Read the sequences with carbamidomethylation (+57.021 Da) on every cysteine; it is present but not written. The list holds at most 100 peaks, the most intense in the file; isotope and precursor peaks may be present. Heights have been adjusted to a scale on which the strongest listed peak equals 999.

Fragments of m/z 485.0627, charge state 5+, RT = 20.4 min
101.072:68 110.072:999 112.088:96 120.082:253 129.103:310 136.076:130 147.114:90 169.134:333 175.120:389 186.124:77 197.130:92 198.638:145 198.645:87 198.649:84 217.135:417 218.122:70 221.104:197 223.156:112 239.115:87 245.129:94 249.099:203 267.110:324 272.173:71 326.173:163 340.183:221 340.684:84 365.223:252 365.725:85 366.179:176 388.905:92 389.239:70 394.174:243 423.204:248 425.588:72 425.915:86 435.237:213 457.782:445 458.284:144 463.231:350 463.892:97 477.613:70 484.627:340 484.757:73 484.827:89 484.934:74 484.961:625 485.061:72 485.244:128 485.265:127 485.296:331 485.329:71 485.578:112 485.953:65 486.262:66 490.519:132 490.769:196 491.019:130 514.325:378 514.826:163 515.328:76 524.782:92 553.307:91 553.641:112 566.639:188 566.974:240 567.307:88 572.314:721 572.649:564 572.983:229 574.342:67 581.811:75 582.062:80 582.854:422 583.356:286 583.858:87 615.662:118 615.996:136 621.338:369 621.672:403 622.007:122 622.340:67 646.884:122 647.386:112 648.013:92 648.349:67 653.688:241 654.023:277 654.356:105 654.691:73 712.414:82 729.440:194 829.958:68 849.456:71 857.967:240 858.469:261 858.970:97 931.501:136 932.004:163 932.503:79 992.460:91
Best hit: PVEHPFGGGNHQHIGKPSTIRR
Confidence: 99%
Close rivals: none found
Neutral mass: 2420.277 Da; Order not shown by the fragments: P1-V2, G8-N10, G15-K16, P17-R21
Matched peaks: imm. Q (101.072), imm. H (110.072), imm. R-NH3 (112.088), imm. F (120.082), a2+ (169.134), y1+ (175.120), internal GK (186.124), b2+ (197.130), internal PF-CO (217.135), internal EH-CO (239.115), internal PF (245.129), internal EH-H2O (249.099), internal EH (267.110), b3+ (326.173), y6++ (365.223), y6++ isotope (365.725), internal VEH (366.179), y10+++ (388.905), y10+++ isotope (389.239), a4+ (435.237), y8++ (457.782), y8++ isotope (458.284), b4+ (463.231), precursor^5 (485.061), precursor^5 isotope (485.265), y9++ (514.325), y9++ isotope (514.826), y9++ 2nd isotope (515.328), y15+++ (553.307), y15+++ isotope (553.641), y16+++ (572.314), y16+++ isotope (572.649), y16+++ 2nd isotope (572.983), y10-NH3++ (574.342), y10++ (582.854), y10++ isotope (583.356), y10++ 2nd isotope (583.858), y17+++ (621.338), y17+++ isotope (621.672), y17+++ 2nd isotope (622.007), y17+++ 3rd isotope (622.340), y11++ (646.884), y11++ isotope (647.386), y18+++ (653.688), y18+++ isotope (654.023), y18+++ 2nd isotope (654.356), y18+++ 3rd isotope (654.691), y6-NH3+ (712.414), y6+ (729.440), y16-NH3++ (849.456), y16++ (857.967), y16++ isotope (858.469), y16++ 2nd isotope (858.970), y17++ (931.501), y17++ isotope (932.004), y17++ 2nd isotope (932.503), b10+ (992.460)

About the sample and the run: The sample originates from Homo sapiens. Experimental condition: strain: HEK293; material: cells; fraction: 11. Fragment ions were generated by HCD.